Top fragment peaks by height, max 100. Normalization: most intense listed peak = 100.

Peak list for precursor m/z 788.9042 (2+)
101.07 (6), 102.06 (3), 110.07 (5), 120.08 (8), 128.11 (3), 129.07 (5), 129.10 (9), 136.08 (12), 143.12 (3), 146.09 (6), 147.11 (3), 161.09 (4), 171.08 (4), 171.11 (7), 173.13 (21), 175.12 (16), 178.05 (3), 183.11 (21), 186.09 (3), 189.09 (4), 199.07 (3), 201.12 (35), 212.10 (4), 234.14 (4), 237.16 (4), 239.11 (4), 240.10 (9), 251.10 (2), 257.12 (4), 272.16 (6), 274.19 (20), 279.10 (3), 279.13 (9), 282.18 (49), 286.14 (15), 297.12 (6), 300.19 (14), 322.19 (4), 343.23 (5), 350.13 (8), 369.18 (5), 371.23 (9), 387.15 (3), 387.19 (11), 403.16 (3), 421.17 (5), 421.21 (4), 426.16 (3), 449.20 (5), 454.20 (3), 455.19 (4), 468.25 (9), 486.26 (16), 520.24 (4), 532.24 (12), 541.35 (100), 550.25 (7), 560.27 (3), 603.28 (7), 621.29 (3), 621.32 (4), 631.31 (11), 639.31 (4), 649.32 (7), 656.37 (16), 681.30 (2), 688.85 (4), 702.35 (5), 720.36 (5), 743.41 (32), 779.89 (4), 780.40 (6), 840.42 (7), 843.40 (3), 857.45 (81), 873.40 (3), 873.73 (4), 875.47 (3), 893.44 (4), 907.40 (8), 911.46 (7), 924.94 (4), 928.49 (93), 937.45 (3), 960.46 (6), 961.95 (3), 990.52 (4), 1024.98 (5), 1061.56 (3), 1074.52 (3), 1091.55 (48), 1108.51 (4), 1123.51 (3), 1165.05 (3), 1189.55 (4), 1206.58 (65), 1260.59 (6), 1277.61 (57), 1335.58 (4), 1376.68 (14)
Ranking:
1. VTVADYANSDPAVVR, probability 0.99
Modifications: none
Chemical formula: C68H109N19O24
Calculated mass: 1575.7893 Da
Cleavages seen: 11 of 14
Source protein: Transmembrane protein 183A (TMEM183A, Q8IXX5)
Taxon: Homo sapiens
Neutral mass: 1575.794 Da
Residues whose order the peaks leave open: V1-T2, P11-V13
Fragment annotation: imm Y (136.08) | int VA-CO (143.12) | int VA (171.11) | a2 (173.13) | y1 (175.12) | b2-H2O (183.11) | int AN (186.09) | b2 (201.12) | int DY-CO (251.10) | int TVA (272.16) | y2 (274.19) | int DY (279.10) | b3-H2O (282.18) | int VAD (286.14) | b3 (300.19) | a4 (343.23) | int ADY (350.13) | b4 (371.23) | int TVAD (387.19) | int ADYA (421.17) | int VADY (449.20) | b5-H2O (468.25) | b5 (486.26) | y5 (541.35) | a6 (621.32) | b6-H2O (631.31) | y12 2+ (639.31) | b6 (649.32) | y6 (656.37) | y13 2+ (688.85) | b7-H2O (702.35) | b7 (720.36) | y7 (743.41) | precursor-H2O 2+ (779.89) | precursor-NH3 2+ (780.40) | y8-NH3 (840.42) | y8 (857.45) | y9-NH3 (911.46) | y9 (928.49) | y10-NH3 (1074.52) | y10 (1091.55) | y11-NH3 (1189.55) | y11 (1206.58) | y12-NH3 (1260.59) | y12 (1277.61) | y13 (1376.68)

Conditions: The sample comes from Homo sapiens. Experimental condition: strain: U2OS; material: cells; method: Q Exactive HF; fraction: F3. The peptides result from digestion with trypsin. The data were collected using HCD fragmentation.